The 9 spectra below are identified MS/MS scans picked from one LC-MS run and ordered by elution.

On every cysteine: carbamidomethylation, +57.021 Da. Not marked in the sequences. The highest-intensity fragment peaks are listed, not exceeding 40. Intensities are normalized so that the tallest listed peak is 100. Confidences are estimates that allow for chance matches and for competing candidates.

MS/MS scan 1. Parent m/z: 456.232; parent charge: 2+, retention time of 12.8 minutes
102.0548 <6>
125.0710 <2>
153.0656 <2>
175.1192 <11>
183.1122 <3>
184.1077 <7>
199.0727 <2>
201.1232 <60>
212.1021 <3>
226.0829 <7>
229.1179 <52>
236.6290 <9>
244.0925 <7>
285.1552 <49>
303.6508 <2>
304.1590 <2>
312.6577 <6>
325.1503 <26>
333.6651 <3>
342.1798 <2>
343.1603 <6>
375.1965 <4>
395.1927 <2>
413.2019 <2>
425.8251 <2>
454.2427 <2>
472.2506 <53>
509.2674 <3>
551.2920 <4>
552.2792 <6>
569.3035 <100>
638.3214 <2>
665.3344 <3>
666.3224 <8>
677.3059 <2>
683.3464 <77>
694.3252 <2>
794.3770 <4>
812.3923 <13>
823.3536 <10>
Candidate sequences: {"VENPPAER": "99%"}
Matched intensity: 93%; Order taken from the database: none
Marked peaks:
mz,ion
102.05,imm E
175.12,y1
184.11,int NP-CO
201.12,a2
212.10,int NP
226.08,int EN-H2O
229.12,b2
236.63,y4++
244.09,int EN
285.16,y5++
304.16,y2
325.15,b3-H2O
333.67,y6-NH3++
342.18,y6++
343.16,b3
375.20,y3
395.19,int PPAE
454.24,y4-H2O
472.25,y4
551.29,y5-H2O
552.28,y5-NH3
569.30,y5
665.33,y6-H2O
666.32,y6-NH3
683.35,y6
794.38,y7-H2O
812.39,y7

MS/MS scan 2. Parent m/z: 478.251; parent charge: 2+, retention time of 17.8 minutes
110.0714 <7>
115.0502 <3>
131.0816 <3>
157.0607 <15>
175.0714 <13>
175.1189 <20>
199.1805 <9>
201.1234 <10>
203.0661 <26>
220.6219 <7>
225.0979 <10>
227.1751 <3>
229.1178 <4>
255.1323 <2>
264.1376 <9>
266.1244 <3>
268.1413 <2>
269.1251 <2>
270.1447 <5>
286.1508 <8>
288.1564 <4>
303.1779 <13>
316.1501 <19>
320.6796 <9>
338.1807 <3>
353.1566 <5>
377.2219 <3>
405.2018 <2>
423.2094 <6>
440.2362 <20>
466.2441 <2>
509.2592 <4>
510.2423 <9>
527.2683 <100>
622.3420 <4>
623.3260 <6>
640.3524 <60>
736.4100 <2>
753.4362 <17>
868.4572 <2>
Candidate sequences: {"SDLLSHQR": "99%"}
Matched intensity: 91%; Order taken from the database: none
Marked peaks:
mz,ion
110.07,imm H
175.07,a2
175.12,y1
199.18,int LL-CO
201.12,int LS
203.07,b2
225.10,int SH
227.18,int LL
229.12,int DL
255.13,y4-H2O++
264.14,y4++
266.12,int HQ
286.15,y2-NH3
288.16,a3
303.18,y2
316.15,b3
320.68,y5++
338.18,int LSH
353.16,int SHQ
377.22,y6++
423.21,y3-NH3
440.24,y3
466.24,int LSHQ
509.26,y4-H2O
510.24,y4-NH3
527.27,y4
622.34,y5-H2O
623.33,y5-NH3
640.35,y5
736.41,y6-NH3
753.44,y6
868.46,y7

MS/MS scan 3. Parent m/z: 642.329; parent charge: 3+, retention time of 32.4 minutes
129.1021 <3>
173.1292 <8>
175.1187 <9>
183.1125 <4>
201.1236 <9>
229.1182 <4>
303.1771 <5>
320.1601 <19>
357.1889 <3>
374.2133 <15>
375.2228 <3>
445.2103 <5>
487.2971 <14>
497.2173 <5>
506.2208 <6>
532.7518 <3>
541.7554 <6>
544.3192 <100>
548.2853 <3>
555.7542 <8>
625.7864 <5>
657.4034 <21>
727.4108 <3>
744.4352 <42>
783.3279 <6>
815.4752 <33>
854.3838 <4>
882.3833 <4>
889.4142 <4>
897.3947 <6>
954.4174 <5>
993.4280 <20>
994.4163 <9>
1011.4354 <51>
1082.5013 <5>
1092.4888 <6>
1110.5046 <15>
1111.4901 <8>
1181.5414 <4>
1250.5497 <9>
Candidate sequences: {"EVVTHSDEGGVASLGLAQR": "99%"}
Matched intensity: 80%; Order taken from the database: E1-V2, V3-E8
Marked peaks:
mz,ion
175.12,y1
201.12,a2
229.12,b2
303.18,y2
357.19,y3-NH3
374.21,y3
487.30,y4
497.22,b10-H2O++
506.22,b10++
544.32,y5
548.29,b5-H2O
555.75,b11++
625.79,b13-H2O++
657.40,y6
727.41,y7-NH3
744.44,y7
815.48,y8
897.39,b8
954.42,b9
993.43,b10-H2O
1011.44,b10
1092.49,b11-H2O
1110.50,b11
1181.54,b12

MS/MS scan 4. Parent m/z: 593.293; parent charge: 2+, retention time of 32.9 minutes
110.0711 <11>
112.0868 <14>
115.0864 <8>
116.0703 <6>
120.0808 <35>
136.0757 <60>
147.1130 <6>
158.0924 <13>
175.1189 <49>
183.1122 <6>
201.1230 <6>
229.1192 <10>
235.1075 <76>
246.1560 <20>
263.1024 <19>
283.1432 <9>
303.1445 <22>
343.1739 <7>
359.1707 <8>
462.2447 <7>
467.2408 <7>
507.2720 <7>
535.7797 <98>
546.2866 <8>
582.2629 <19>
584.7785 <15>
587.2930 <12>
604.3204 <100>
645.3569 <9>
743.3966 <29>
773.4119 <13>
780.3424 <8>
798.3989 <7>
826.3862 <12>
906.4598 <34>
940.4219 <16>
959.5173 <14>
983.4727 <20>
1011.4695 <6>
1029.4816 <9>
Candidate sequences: {"DFYRPFNAR": "99%"}
Matched intensity: 82%; Order taken from the database: Y3-R4
Marked peaks:
mz,ion
112.09,imm R-NH3
120.08,imm F
136.08,imm Y
158.09,y1-NH3
175.12,y1
235.11,a2
246.16,y2
263.10,b2
343.17,y3-NH3
359.17,int PFN
462.24,y7++
467.24,int FYR
507.27,y4
535.78,y8++
582.26,b4
584.78,p-NH3++
587.29,y5-NH3
604.32,y5
743.40,y6-NH3
826.39,b6
906.46,y7-NH3
940.42,b7
983.47,a8
1011.47,b8

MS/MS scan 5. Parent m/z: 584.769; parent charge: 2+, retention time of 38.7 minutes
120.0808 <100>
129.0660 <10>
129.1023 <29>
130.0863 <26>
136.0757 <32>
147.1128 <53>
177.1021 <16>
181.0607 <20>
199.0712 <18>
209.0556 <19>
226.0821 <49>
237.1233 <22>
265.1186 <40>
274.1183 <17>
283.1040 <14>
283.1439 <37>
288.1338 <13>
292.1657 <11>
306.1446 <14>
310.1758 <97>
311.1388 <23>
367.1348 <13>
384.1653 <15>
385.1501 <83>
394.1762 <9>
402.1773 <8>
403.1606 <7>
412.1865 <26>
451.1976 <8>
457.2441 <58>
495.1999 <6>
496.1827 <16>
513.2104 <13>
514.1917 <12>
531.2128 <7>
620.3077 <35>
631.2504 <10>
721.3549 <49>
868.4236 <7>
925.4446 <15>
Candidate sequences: {"ENGFTYFYK": "99%"}
Matched intensity: 72%; Order taken from the database: E1-N2
Marked peaks:
mz,ion
120.08,imm F
129.10,y1-H2O
130.09,y1-NH3
136.08,imm Y
147.11,y1
226.08,b2-H2O
237.12,int TY-CO
265.12,int TY
283.10,b3-H2O
283.14,int YF-CO
288.13,int GFT-H2O
292.17,y2-H2O
306.14,int GFT
310.18,y2
311.14,int YF
394.18,int FTY-H2O
412.19,int FTY
457.24,y3
620.31,y4
721.35,y5
868.42,y6
925.44,y7

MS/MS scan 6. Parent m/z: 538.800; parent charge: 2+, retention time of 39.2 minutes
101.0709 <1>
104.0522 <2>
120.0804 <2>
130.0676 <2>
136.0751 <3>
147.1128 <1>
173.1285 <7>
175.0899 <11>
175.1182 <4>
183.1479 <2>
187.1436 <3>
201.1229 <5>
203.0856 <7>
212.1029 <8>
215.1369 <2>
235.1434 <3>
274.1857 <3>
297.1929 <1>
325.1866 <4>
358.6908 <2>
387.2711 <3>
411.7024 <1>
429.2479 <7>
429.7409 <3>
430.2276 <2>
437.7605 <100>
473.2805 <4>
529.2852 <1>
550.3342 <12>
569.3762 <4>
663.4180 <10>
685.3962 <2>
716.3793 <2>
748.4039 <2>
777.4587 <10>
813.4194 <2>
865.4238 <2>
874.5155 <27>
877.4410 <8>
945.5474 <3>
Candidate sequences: {"MAPNIYLVR": "99%"}
Matched intensity: 78%; Order taken from the database: none
Marked peaks:
mz,ion
104.05,imm M
136.08,imm Y
175.09,a2
175.12,y1
203.09,b2
212.10,int PN
274.19,y2
325.19,int PNI
387.27,y3
429.25,y7-NH3++
437.76,y7++
473.28,y8++
550.33,y4
663.42,y5
777.46,y6
874.52,y7
945.55,y8

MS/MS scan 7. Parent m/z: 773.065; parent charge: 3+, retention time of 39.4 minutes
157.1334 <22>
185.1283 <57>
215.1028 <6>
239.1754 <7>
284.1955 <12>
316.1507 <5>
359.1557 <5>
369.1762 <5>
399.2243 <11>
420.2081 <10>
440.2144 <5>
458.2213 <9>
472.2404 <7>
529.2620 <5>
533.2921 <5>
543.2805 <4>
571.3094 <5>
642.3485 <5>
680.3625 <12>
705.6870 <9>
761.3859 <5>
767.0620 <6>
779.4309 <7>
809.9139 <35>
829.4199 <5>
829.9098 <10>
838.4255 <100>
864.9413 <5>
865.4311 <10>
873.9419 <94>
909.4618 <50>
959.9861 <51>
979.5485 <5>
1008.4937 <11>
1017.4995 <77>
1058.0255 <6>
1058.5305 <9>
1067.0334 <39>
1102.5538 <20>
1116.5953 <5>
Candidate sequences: {"IAVDTAAGPYQNHTVVFLGSEK": "99%"}
Matched intensity: 93%; Order taken from the database: Y10-N12, T14-V15, G19-K22
Marked peaks:
mz,ion
157.13,a2
185.13,b2
215.10,int VD
284.20,b3
316.15,int VDT
359.16,int DTAA
399.22,b4
420.21,y4
533.29,y5
571.31,b6
642.35,b7
680.36,y6
761.39,y13++
767.06,p-H2O+++
779.43,y7
809.91,y14++
829.42,y15-H2O++
829.91,y15-NH3++
838.43,y15++
864.94,y16-H2O++
865.43,y16-NH3++
873.94,y16++
909.46,y17++
959.99,y18++
979.55,y9
1008.49,y19-H2O++
1017.50,y19++
1058.03,y20-H2O++
1058.53,y20-NH3++
1067.03,y20++
1102.55,y21++
1116.60,y10

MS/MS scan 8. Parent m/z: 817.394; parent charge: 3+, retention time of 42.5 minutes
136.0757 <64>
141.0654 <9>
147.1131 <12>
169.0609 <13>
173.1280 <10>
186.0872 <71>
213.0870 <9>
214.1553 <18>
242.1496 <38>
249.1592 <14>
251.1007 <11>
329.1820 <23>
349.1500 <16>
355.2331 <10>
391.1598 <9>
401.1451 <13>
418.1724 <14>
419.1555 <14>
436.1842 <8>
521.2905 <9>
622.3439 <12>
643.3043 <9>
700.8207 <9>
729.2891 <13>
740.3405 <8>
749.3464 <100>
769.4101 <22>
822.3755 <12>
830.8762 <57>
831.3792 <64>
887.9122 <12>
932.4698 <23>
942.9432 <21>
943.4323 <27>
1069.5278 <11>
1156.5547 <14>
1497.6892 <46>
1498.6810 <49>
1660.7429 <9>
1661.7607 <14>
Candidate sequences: {"ANYSLQIYPDESHYFTSSSLK": "90%"}
Matched intensity: 87%; Order taken from the database: A1-N2, L5-I7, S17-L20
Marked peaks:
mz,ion
136.08,imm Y
147.11,y1
169.06,b2-NH3
186.09,b2
213.09,int PD
214.16,int LQ-CO
242.15,int LQ
251.10,int YS
329.18,int SLQ
349.15,b3
355.23,int LQI
418.17,b4-H2O
419.16,b4-NH3
436.18,b4
521.29,y5
622.34,y6
643.30,y11++
700.82,y12++
740.34,y13-H2O++
749.35,y13++
769.41,y7
822.38,y14-NH3++
830.88,y14++
831.38,y14++ iso1
932.47,y8
942.94,y16-NH3++
1069.53,y9
1156.55,y10
1497.69,y13
1498.68,y13 iso1
1660.74,y14

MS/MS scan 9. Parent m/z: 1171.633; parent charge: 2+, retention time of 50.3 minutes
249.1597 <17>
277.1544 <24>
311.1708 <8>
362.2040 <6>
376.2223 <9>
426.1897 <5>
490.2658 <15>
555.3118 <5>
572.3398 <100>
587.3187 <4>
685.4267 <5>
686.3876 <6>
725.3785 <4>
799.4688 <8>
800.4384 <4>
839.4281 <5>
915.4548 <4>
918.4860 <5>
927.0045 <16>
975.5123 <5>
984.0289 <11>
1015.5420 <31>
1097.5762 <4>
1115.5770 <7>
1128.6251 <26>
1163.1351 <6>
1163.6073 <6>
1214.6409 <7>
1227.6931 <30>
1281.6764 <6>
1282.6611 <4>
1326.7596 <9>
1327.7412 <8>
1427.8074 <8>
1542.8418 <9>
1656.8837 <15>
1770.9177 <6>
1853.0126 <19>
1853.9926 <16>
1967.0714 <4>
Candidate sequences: {"YIVNPVNDTVVLSENIPLNTK": "99%"}
Matched intensity: 90%; Order taken from the database: Y1-I2, S13-E14, P17-L18, N19-K21
Marked peaks:
mz,ion
249.16,a2
277.15,b2
311.17,int VNP
362.20,y3
376.22,b3
490.27,b4
555.31,y5-NH3
572.34,y5
587.32,b5
685.43,y6
686.39,b6
799.47,y7
800.44,b7
915.45,b8
918.49,y17-NH3++
927.00,y17++
975.51,y18-NH3++
984.03,y18++
1015.54,y9
1097.58,b10-H2O
1115.58,b10
1128.63,y10
1163.14,p-NH3++
1214.64,b11
1227.69,y11
1326.76,y12
1327.74,b12
1427.81,y13
1542.84,y14
1656.88,y15
1770.92,b16
1853.01,y17

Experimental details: Sample conditions: run type: standard. Fragmentation used: HCD. Sample: chemically synthesised peptides.